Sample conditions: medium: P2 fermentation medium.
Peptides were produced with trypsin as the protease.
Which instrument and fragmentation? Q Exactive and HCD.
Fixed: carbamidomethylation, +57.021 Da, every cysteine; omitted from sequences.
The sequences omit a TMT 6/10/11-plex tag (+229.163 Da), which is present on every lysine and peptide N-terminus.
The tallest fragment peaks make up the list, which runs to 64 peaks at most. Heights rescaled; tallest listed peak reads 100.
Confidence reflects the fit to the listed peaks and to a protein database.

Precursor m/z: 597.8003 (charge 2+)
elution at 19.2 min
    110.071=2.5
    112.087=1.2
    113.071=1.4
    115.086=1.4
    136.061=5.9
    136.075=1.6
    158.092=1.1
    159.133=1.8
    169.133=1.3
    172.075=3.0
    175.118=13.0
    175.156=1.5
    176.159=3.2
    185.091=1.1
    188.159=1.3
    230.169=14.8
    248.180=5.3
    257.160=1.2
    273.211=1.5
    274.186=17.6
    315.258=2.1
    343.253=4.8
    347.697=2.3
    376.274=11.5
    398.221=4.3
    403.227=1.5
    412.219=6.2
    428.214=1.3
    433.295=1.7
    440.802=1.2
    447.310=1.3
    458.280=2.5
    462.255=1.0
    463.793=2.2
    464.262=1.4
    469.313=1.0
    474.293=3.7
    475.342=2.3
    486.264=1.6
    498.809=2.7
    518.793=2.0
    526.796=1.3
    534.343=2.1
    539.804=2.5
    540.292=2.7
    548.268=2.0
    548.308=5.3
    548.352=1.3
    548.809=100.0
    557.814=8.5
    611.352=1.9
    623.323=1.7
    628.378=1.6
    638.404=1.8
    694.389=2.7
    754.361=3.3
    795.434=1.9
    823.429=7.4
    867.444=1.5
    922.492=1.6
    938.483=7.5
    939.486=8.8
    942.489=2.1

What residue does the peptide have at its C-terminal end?
Residue: arginine (R).

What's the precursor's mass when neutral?
Evaluating 2 × (m/z − 1.00728) gives 1193.586 Da.

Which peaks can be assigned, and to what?
y1 +R	175.118
y2 +V	274.186
y3 +E	403.227
b1 +L	343.253
b2 +M	474.293
b3 +H	611.352
y1-NH3	158.092
y2-NH3	257.160
y4-H3PO4	486.264
y5-H3PO4	623.323
y6-H3PO4	754.361
b4-H3PO4	694.389
b4-H3PO4++	347.697
b5-H3PO4	823.429
b5-H3PO4++	412.219
b6-H3PO4	922.492
a1	315.258
prec-H3PO4++	548.809
imm(H)	110.071
imm(R-NH3)	112.087
intact tag	230.169

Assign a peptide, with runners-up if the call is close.
LMHT(ph)EVR
Reliability: 99%